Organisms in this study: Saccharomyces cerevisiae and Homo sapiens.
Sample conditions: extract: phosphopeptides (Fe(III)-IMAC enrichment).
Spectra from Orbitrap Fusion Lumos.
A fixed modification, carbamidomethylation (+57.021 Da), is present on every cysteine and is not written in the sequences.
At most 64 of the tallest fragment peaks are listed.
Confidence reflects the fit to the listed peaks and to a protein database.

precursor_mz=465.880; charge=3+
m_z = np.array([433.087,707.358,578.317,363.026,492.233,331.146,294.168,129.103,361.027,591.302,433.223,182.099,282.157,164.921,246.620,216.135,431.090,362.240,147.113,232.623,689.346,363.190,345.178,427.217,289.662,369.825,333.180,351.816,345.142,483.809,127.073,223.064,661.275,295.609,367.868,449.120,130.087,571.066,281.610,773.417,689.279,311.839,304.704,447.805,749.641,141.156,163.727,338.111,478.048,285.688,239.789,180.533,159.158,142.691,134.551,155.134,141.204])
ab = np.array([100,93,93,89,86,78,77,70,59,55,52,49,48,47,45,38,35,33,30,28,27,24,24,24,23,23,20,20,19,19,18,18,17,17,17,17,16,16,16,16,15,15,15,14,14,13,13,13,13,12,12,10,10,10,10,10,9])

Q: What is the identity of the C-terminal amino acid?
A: Lysine (K).

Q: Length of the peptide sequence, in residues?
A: 11 amino acid residues.

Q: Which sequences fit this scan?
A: RHS[+79.9663]EVETDSKK
Reliability: firm
Could also be: -

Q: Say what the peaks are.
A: 147.113 = y1; 362.240 = y3; 578.317 = y5; 289.662 = y5^2+; 707.358 = y6; 294.168 = b2; 295.609 = b4^2+; 689.279 = b5; 345.142 = b5^2+; 129.103 = y1-18; 130.087 = y1-17; 689.346 = y6-18; 345.178 = y6-18^2+; 363.190 = b3-98; 182.099 = b3-98^2+; 492.233 = b4-98; 246.620 = b4-98^2+; 591.302 = b5-98; 661.275 = a5; 433.223 = parent-98^3+; 216.135 = int(SK)

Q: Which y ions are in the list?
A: y1, y3, y5 and y6.

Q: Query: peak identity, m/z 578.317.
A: m/z 578.317 is due to y5, that is, the last 5 residues (TDSKK), charge 1+.